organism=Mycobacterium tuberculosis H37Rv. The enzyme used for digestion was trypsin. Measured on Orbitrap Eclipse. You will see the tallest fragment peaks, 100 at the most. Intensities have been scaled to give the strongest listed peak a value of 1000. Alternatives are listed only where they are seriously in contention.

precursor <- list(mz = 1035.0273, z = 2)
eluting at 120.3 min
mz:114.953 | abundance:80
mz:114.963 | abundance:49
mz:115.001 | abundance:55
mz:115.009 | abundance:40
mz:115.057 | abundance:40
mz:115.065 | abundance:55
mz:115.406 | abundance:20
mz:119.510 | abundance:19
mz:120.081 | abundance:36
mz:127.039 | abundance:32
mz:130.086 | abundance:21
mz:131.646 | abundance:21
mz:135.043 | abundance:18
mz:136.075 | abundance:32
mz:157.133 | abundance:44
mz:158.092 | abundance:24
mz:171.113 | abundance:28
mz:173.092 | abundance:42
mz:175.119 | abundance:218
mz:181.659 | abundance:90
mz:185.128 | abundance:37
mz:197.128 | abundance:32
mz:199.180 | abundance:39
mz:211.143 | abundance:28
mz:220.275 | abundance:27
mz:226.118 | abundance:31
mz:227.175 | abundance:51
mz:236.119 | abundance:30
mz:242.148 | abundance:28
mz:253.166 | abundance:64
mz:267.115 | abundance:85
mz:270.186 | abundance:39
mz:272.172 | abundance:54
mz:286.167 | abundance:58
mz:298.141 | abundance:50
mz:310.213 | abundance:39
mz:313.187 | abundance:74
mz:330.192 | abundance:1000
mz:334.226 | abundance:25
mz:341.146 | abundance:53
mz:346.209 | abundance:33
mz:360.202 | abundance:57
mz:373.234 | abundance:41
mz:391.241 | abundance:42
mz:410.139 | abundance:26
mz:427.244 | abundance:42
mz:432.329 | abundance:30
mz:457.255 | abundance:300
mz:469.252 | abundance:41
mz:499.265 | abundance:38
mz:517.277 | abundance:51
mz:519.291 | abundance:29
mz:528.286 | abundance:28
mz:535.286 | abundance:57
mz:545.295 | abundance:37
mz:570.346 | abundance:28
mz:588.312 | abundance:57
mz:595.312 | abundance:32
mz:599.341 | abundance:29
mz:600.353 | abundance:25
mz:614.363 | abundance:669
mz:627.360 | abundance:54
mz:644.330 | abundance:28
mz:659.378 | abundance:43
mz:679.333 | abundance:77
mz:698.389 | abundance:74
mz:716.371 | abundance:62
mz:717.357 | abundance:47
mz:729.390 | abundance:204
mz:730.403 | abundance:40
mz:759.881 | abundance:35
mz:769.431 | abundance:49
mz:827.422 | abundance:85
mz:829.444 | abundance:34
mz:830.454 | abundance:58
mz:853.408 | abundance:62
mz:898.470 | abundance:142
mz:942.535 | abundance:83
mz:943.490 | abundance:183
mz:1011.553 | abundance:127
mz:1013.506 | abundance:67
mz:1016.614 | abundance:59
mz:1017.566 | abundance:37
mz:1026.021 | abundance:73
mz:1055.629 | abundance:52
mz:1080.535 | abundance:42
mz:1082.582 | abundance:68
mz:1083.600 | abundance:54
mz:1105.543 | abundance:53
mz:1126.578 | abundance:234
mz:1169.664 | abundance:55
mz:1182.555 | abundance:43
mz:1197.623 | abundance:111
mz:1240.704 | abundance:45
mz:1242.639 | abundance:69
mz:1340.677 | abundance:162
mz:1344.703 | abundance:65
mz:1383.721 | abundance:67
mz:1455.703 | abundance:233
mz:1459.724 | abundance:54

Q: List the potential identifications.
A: LREELGEALDVDDGPTALR
Estimated confidence: 99%

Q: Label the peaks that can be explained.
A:
614.363 → y6
1126.578 → b10
1455.703 → b13
175.119 → y1
729.390 → y7
943.490 → y9
1340.677 → b12
898.470 → b8
1011.553 → b9
827.422 → b7
698.389 → b6
1026.021 → parent-18^2
1242.639 → y12
253.166 → b2-17
528.286 → b4
158.092 → y1-17
Probable co-eluting peptide: MYDSLDFDALEAAGIANPR, 2+, precursor 1034.98. Ions: y2 272.172, b3 410.139, y4 457.255, y6 627.360, y8 769.431, y12 1197.623, y13 1344.703, y14 1459.724